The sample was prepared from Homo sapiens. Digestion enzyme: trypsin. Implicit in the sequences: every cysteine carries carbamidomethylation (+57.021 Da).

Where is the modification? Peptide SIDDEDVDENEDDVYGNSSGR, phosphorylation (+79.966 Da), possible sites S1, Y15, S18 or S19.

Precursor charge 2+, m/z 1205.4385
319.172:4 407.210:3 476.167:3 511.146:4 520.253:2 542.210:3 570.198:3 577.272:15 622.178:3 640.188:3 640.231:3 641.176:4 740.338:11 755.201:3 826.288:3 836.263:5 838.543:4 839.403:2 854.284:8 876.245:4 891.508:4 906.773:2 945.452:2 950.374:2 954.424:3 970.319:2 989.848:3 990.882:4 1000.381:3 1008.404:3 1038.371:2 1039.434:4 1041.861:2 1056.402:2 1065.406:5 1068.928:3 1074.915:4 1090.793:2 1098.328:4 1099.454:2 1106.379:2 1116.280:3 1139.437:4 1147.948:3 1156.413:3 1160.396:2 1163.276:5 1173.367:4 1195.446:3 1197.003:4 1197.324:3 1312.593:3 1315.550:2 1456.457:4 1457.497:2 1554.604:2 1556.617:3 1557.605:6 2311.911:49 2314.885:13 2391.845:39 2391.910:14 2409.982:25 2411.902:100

The site that agrees with y7 at 740.338, b7 at 854.284 and y19++ at 1065.406 is S1 and not Y15. The ions y6 at 577.272, y7 at 740.338 and b7 at 854.284 fit S1 and not S18. With the modification on S1 there is a fit to y6 at 577.272, y7 at 740.338 and b7 at 854.284; with it on S19 there is not. S1 is the site: S(+79.97)IDDEDVDENEDDVYGNSSGR.

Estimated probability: 90%
Annotated peaks:
ion	m/z
y6	577.272
y7	740.338
b7	854.284
y19++	1065.406
b7-H2O	836.263
b4	511.146
y3	319.172
b12	1456.457
a7	826.288
b5-H2O	622.178
y14	1556.617
y9	954.424
b6	755.201
b5	640.188
b5-H3PO4	542.210
b9-H3PO4	1000.381
y17++	950.374
y19-H2O++	1056.402
y8	839.403
y5	520.253